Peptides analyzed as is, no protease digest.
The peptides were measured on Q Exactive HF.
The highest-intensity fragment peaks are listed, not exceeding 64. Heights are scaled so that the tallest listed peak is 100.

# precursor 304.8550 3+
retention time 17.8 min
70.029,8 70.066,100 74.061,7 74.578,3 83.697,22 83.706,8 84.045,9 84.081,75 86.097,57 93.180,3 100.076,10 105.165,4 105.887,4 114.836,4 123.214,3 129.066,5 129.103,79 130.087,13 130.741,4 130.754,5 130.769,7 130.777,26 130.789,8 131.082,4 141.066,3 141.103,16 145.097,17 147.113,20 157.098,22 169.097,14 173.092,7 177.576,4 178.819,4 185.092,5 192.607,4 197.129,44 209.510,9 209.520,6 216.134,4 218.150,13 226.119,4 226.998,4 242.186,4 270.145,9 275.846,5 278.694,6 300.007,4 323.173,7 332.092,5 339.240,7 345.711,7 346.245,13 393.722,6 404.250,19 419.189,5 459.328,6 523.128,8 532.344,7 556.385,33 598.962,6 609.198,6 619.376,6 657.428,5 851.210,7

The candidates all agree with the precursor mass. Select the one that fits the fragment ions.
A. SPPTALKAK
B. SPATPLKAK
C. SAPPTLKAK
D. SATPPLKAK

Best fit: B

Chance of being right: 0.99
Annotated peaks: [(70.066, "Imm-P"), (74.061, "y1++"), (84.081, "Imm-K-NH3"), (86.097, "Imm-L/I"), (129.103, "y1-H2O"), (130.087, "y1-NH3"), (147.113, "y1"), (157.098, "a2"), (185.092, "b2"), (218.150, "y2"), (270.145, "internal PAT"), (275.846, "y8+++"), (278.694, "y5++"), (339.240, "internal PLK"), (346.245, "y3"), (459.328, "y4"), (556.385, "y5"), (657.428, "y6")]